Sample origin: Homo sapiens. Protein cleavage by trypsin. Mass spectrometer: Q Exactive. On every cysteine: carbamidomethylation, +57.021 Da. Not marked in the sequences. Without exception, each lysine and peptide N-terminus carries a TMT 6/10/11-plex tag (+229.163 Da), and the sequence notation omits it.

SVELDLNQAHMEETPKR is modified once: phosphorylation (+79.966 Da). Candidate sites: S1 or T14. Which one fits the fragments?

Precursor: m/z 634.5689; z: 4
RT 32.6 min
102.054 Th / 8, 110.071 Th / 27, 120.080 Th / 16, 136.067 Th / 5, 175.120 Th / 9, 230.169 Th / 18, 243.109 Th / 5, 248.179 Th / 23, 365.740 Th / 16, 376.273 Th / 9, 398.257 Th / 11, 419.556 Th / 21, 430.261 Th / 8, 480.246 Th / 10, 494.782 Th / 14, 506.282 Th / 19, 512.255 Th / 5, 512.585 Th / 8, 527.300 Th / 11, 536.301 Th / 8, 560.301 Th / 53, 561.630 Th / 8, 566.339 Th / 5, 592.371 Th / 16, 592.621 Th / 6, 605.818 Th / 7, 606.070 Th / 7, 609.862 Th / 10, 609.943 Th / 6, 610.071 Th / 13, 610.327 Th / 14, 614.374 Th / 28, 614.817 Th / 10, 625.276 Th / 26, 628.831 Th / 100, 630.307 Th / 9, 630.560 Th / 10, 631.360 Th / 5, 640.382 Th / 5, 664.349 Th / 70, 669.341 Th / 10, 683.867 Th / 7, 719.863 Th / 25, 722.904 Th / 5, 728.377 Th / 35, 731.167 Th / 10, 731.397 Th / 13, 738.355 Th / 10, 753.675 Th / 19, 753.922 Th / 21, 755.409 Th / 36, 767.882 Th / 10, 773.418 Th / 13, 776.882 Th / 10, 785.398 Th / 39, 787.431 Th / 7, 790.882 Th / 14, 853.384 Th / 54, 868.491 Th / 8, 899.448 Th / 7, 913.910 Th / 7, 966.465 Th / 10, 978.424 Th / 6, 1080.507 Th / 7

Placement on S1 fits y8++ at 628.831, y9++ at 664.349 and b5 at 853.384; placement on T14 does not. The answer is S1, corresponding to S[+79.9663]VELDLNQAHMEETPKR.

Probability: 0.99
Marked peaks:
628.831 → y8++
664.349 → y9++
853.384 → b5
560.301 → y7++
785.398 → y11++
755.409 → b5-H3PO4
728.377 → y10++
110.071 → Imm-H
625.276 → b3
719.863 → y10-NH3++
419.556 → y8+++
230.169 → whole tag
365.740 → y4++
610.327 → precursor-H3PO4++++ isotope
494.782 → y6++
610.071 → precursor-H3PO4++++
527.300 → b3-H3PO4
398.257 → b2-H3PO4
966.465 → b6
738.355 → b4
630.560 → precursor-NH3++++ isotope
776.882 → y11-NH3++
630.307 → precursor-NH3++++
175.120 → y1
561.630 → y12+++
430.261 → y5++
868.491 → b6-H3PO4
102.054 → Imm-E
899.448 → y13++
1080.507 → b7
243.109 → NQ internal
640.382 → b4-H3PO4